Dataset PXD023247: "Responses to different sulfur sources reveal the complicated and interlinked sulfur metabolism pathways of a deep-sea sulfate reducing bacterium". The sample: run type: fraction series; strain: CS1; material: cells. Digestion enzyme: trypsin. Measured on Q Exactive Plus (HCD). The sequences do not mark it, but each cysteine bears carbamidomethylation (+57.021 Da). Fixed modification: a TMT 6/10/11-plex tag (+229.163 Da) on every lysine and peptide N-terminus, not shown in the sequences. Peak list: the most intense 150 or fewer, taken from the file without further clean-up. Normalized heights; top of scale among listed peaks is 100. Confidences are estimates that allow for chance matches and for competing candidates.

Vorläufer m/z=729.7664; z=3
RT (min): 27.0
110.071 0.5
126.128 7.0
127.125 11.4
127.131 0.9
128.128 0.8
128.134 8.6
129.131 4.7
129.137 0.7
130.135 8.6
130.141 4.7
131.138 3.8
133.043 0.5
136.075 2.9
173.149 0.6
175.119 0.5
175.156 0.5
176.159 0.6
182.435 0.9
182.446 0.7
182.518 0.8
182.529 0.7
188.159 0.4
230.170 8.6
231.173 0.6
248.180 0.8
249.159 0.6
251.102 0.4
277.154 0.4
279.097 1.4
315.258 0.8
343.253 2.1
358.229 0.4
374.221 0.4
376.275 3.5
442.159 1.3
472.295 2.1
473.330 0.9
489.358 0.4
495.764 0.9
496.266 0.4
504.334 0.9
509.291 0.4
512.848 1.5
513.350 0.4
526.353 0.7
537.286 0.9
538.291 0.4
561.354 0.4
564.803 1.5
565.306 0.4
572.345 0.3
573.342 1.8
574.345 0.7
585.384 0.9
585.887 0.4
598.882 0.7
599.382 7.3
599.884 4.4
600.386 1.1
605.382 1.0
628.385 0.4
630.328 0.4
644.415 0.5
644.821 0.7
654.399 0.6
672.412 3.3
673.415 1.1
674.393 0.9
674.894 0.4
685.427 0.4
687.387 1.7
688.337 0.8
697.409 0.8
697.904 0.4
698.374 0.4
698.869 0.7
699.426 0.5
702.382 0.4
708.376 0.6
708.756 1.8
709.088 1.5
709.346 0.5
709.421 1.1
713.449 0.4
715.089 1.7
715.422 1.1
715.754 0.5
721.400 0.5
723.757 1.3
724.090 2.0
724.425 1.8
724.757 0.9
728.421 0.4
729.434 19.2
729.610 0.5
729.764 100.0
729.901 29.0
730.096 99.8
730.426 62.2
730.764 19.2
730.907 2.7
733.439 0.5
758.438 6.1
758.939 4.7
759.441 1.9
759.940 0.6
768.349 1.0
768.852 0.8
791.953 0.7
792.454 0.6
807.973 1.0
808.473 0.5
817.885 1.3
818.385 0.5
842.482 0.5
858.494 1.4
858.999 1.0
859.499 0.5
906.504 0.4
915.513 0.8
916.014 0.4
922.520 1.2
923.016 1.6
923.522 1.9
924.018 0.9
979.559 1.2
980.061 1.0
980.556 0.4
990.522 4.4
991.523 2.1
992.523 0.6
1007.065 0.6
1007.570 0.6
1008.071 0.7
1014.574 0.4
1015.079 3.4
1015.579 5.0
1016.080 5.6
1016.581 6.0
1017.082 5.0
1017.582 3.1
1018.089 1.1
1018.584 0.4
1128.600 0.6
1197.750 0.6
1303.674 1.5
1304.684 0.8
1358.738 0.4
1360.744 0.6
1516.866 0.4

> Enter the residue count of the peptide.
13 residues in total.

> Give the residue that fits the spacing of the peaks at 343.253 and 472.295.
The separation is 129.042, consistent with glutamate (E) at residue mass 129.043.

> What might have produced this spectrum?
LETVPAKPCQTQK
Reliability: high

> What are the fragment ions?
tag reporter: 126.128
tag reporter: 127.125
tag reporter: 127.131
tag reporter: 128.128
tag reporter: 128.134
tag reporter: 129.131
tag reporter: 129.137
tag reporter: 130.135
tag reporter: 130.141
tag reporter: 131.138
C(cam) immonium: 133.043
intact tag: 230.170
intact tag iso1: 231.173
a1: 315.258
b1: 343.253
y1: 376.275
b2: 472.295
y6^2+: 495.764
y6^2+ iso1: 496.266
y2: 504.334
internal PAK: 526.353
b3: 573.342
b3 iso1: 574.345
b7^2+: 599.382
b7^2+ iso1: 599.884
b7^2+ iso2: 600.386
y3: 605.382
a4: 644.415
b4-18: 654.399
b4: 672.412
b4 iso1: 673.415
y7^2+: 674.393
y7^2+ iso1: 674.894
precursor-18^3+: 723.757
precursor-17^3+: 724.090
precursor-17^3+ iso1: 724.425
precursor-17^3+ iso2: 724.757
precursor^3+: 729.764
precursor^3+ iso1: 730.096
precursor^3+ iso2: 730.426
precursor^3+ iso3: 730.764
y4: 733.439
y9^2+: 758.438
y9^2+ iso1: 758.939
y9^2+ iso2: 759.441
y9^2+ iso3: 759.940
b10^2+: 791.953
b10^2+ iso1: 792.454
y10^2+: 807.973
y10^2+ iso1: 808.473
b11^2+: 842.482
y11^2+: 858.494
y11^2+ iso1: 858.999
y11^2+ iso2: 859.499
b12^2+: 906.504
y12^2+: 923.016
y12^2+ iso1: 923.522
y12^2+ iso2: 924.018
y6: 990.522
y6 iso1: 991.523
y6 iso2: 992.523
b7: 1197.750